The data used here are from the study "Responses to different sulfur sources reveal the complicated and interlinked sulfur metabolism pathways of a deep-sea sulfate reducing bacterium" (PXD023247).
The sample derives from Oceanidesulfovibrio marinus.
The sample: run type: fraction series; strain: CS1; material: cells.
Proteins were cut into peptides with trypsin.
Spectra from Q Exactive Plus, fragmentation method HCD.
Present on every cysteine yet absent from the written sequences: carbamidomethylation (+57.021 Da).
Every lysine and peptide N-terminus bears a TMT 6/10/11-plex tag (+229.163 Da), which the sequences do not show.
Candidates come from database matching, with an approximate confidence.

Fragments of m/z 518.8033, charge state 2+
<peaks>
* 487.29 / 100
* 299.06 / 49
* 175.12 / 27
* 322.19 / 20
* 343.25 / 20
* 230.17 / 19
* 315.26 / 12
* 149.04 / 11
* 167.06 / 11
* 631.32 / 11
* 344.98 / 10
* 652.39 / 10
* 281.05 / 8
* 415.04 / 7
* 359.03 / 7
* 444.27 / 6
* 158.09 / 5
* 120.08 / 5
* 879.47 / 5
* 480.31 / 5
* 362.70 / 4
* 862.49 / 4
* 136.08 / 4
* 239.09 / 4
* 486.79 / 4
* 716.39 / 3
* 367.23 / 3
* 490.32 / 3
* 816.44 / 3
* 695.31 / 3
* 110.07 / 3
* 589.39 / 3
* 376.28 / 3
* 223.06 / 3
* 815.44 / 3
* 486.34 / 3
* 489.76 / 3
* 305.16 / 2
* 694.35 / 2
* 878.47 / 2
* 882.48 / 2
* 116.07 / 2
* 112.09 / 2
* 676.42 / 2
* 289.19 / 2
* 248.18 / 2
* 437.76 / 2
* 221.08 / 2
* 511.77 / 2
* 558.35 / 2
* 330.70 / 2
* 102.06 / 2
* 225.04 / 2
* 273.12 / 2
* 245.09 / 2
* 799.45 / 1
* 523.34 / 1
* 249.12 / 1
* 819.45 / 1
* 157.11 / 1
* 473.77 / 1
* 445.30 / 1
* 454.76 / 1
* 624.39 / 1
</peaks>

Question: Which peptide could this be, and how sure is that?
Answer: LFVSADR (0.98)

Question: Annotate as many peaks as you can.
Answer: 175.12: y1, 343.25: b1, 230.17: intact tag, 315.26: a1, 158.09: y1-NH3, 120.08: imm. F, 862.49: b6, 490.32: b2, 589.39: b3, 694.35: y6, 112.09: imm. R-NH3, 676.42: b4, 273.12: y2-NH3, 157.11: y1-H2O

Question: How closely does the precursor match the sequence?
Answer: Calc. m/z 518.8031, error +0.4 ppm.